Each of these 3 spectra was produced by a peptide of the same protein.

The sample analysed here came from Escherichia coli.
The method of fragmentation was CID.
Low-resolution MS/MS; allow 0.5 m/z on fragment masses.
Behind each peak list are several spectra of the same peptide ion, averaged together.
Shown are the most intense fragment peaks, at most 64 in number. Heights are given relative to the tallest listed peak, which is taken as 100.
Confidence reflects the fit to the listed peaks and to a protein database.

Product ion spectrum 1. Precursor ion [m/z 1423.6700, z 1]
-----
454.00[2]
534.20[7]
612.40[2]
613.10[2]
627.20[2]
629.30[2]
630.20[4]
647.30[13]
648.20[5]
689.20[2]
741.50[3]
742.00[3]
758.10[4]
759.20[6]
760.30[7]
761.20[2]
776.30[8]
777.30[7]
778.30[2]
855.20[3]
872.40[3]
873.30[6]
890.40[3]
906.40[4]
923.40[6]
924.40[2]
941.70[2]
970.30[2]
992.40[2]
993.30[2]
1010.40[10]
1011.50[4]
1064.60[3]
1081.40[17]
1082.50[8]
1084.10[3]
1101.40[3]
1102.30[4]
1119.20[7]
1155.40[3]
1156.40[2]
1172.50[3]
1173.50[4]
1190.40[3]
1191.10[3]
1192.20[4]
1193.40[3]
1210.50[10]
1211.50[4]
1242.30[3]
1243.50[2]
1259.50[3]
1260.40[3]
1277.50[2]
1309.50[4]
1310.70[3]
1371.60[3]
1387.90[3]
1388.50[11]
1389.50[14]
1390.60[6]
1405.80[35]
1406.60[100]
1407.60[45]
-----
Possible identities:
- NVEASFELNDASK: 0.99
Interpreted peaks:
-----
454.00[2] = none
534.20[7] = none
612.40[2] = none
613.10[2] = none
627.20[2] = none
629.30[2] = none
630.20[4] = none
647.30[13] = y6
648.20[5] = y6 M+1
689.20[2] = none
741.50[3] = none
742.00[3] = none
758.10[4] = none
759.20[6] = none
760.30[7] = none
761.20[2] = none
776.30[8] = y7
777.30[7] = none
778.30[2] = none
855.20[3] = none
872.40[3] = b8-H2O
873.30[6] = none
890.40[3] = none
906.40[4] = none
923.40[6] = none
924.40[2] = none
941.70[2] = none
970.30[2] = none
992.40[2] = none
993.30[2] = none
1010.40[10] = y9
1011.50[4] = y9 M+1
1064.60[3] = none
1081.40[17] = y10
1082.50[8] = y10 M+1
1084.10[3] = none
1101.40[3] = b10-H2O
1102.30[4] = none
1119.20[7] = none
1155.40[3] = none
1156.40[2] = none
1172.50[3] = b11-H2O
1173.50[4] = none
1190.40[3] = none
1191.10[3] = none
1192.20[4] = none
1193.40[3] = none
1210.50[10] = y11
1211.50[4] = y11 M+1
1242.30[3] = none
1243.50[2] = none
1259.50[3] = b12-H2O
1260.40[3] = none
1277.50[2] = none
1309.50[4] = none
1310.70[3] = none
1371.60[3] = none
1387.90[3] = none
1388.50[11] = none
1389.50[14] = none
1390.60[6] = none
1405.80[35] = none
1406.60[100] = parent-NH3
1407.60[45] = none
-----

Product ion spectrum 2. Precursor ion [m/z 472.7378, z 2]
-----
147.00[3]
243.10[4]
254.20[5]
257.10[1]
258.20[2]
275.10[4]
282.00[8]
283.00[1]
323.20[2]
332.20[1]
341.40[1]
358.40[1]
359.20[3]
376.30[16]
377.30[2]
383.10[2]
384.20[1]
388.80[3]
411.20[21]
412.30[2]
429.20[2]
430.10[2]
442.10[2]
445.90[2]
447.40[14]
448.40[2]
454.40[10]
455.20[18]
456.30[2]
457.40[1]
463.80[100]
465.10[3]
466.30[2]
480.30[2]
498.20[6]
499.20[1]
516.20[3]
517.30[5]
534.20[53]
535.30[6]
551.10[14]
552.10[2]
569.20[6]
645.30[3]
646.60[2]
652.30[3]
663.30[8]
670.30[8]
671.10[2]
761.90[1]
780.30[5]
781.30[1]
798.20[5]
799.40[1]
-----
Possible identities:
- Q(-17.03)GIESATQK: 0.99
Interpreted peaks:
-----
147.00[3] = y1
243.10[4] = none
254.20[5] = a3
257.10[1] = none
258.20[2] = y2-NH3
275.10[4] = y2
282.00[8] = b3
283.00[1] = none
323.20[2] = none
332.20[1] = none
341.40[1] = none
358.40[1] = none
359.20[3] = y3-NH3
376.30[16] = y3
377.30[2] = y3 M+1
383.10[2] = none
384.20[1] = none
388.80[3] = y7²⁺
411.20[21] = b4
412.30[2] = b4 M+1
429.20[2] = none
430.10[2] = none
442.10[2] = none
445.90[2] = none
447.40[14] = y4
448.40[2] = y4 M+1
454.40[10] = none
455.20[18] = none
456.30[2] = none
457.40[1] = none
463.80[100] = parent-H2O²⁺
465.10[3] = none
466.30[2] = none
480.30[2] = none
498.20[6] = b5
499.20[1] = b5 M+1
516.20[3] = y5-H2O
517.30[5] = y5-NH3
534.20[53] = y5
535.30[6] = y5 M+1
551.10[14] = b6-H2O
552.10[2] = b6-H2O M+1
569.20[6] = b6
645.30[3] = y6-H2O
646.60[2] = none
652.30[3] = b7-H2O
663.30[8] = y6
670.30[8] = b7
671.10[2] = none
761.90[1] = none
780.30[5] = b8-H2O
781.30[1] = none
798.20[5] = b8
799.40[1] = none
-----

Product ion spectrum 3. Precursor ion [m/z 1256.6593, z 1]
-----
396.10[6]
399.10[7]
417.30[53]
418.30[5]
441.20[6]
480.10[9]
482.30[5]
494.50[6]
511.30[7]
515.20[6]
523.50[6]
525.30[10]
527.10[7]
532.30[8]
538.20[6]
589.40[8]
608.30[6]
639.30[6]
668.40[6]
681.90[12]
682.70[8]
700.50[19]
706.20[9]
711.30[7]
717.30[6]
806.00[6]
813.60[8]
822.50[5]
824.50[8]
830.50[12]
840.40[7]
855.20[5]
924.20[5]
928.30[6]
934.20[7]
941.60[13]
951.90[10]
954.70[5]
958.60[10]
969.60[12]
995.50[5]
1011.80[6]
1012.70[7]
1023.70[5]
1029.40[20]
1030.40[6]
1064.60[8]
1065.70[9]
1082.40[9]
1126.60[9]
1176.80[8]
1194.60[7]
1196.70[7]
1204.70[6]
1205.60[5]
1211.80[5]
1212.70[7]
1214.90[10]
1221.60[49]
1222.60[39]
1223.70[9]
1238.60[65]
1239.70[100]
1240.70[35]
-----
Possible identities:
- VQAQIQGDEIR: 0.99
Interpreted peaks:
-----
396.10[6] = none
399.10[7] = none
417.30[53] = y3
418.30[5] = y3 M+1
441.20[6] = none
480.10[9] = none
482.30[5] = none
494.50[6] = none
511.30[7] = none
515.20[6] = none
523.50[6] = none
525.30[10] = none
527.10[7] = none
532.30[8] = none
538.20[6] = none
589.40[8] = none
608.30[6] = none
639.30[6] = none
668.40[6] = none
681.90[12] = none
682.70[8] = none
700.50[19] = none
706.20[9] = none
711.30[7] = none
717.30[6] = none
806.00[6] = none
813.60[8] = none
822.50[5] = none
824.50[8] = none
830.50[12] = y7
840.40[7] = none
855.20[5] = none
924.20[5] = none
928.30[6] = none
934.20[7] = none
941.60[13] = a9 or y8-NH3
951.90[10] = none
954.70[5] = none
958.60[10] = y8
969.60[12] = b9
995.50[5] = none
1011.80[6] = none
1012.70[7] = none
1023.70[5] = none
1029.40[20] = y9
1030.40[6] = y9 M+1
1064.60[8] = b10-H2O
1065.70[9] = none
1082.40[9] = b10
1126.60[9] = none
1176.80[8] = none
1194.60[7] = none
1196.70[7] = none
1204.70[6] = none
1205.60[5] = none
1211.80[5] = none
1212.70[7] = none
1214.90[10] = none
1221.60[49] = none
1222.60[39] = none
1223.70[9] = none
1238.60[65] = parent-H2O
1239.70[100] = parent-NH3
1240.70[35] = none
-----

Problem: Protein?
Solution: Nucleotide-binding protein YajQ (yajQ, P0A8E7).

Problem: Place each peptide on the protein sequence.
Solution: NVEASFELNDASK (34-46), QGIESATQK (100-108), VQAQIQGDEIR (121-131).

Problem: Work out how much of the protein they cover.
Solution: 20% (33 of 163 residues).